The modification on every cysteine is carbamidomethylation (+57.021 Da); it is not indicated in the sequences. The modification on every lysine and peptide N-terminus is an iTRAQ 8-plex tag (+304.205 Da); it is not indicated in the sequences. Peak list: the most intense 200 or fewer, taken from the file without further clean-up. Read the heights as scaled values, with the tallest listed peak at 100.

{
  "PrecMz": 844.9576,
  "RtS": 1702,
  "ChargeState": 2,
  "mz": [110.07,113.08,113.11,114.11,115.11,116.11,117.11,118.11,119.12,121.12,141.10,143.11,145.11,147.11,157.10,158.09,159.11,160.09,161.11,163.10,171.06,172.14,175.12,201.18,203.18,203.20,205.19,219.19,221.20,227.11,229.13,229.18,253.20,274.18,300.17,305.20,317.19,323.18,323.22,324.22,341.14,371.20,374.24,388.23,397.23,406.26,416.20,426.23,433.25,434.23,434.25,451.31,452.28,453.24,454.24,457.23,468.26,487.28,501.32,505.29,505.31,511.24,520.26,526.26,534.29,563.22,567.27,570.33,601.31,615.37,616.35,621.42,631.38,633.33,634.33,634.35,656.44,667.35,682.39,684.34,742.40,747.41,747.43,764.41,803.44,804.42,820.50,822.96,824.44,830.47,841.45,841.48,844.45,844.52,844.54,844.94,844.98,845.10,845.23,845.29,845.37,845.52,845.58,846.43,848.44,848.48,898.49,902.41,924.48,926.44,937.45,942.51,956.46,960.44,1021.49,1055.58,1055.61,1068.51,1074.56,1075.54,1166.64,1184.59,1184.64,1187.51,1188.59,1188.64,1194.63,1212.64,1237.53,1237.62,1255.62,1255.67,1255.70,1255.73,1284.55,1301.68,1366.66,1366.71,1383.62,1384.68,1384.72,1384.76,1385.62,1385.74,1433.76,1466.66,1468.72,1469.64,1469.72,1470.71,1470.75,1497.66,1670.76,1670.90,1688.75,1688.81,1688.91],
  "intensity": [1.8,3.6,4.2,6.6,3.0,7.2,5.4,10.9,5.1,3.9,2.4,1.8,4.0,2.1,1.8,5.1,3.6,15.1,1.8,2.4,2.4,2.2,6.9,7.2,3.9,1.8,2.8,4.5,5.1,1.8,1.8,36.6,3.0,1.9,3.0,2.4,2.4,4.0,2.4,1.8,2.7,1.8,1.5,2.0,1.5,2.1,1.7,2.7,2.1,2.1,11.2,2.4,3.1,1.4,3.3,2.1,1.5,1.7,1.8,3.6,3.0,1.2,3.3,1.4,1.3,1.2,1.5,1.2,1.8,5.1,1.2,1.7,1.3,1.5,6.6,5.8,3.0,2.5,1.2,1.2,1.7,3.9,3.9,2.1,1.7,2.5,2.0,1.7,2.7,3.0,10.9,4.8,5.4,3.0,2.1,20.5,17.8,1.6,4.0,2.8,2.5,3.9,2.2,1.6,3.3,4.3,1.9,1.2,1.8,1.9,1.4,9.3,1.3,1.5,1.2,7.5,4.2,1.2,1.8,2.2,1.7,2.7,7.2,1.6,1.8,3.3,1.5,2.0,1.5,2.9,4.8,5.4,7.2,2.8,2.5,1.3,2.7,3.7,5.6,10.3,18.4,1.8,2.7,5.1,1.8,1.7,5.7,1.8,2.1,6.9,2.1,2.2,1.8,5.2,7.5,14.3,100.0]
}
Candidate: EAELTPENIAAAR, probability 99%
Formula: C65[13C]7H121N20[15N]O25 | Explained intensity: 23% | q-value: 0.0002 | Protein: Microtubule-associated protein 1A (Map1a, Q9QYR6) | Position in protein: 629-641 | Residues whose order the peaks leave open: P6-E7
Assigned peaks: 175.12 y1 | 317.19 y3 | 388.23 y4 | 501.32 y5 | 615.37 y6 | 841.45 y8 | 942.51 y9 | 1055.58 y10 | 1184.64 y11 | 1255.67 y12 | 434.25 b1 | 505.29 b2 | 634.33 b3 | 747.43 b4 | 848.48 b5 | 1074.56 b7 | 1188.59 b8 | 1301.68 b9 | 229.13 y2-NH3 | 300.17 y3-NH3 | 371.20 y4-NH3 | 824.44 y8-NH3 | 924.48 y9-H2O | 1166.64 y11-H2O | 487.28 b2-H2O | 830.47 b5-H2O | 406.26 a1 | 113.11 tag reporter | 114.11 tag reporter | 115.11 tag reporter | 116.11 tag reporter | 117.11 tag reporter | 118.11 tag reporter | 119.12 tag reporter | 121.12 tag reporter

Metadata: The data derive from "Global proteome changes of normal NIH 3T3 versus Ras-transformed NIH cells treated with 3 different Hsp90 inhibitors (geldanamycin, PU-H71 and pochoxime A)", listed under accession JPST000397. The sample was prepared from Mus musculus. The enzyme used for digestion was trypsin. Instrument = TripleTOF 5600.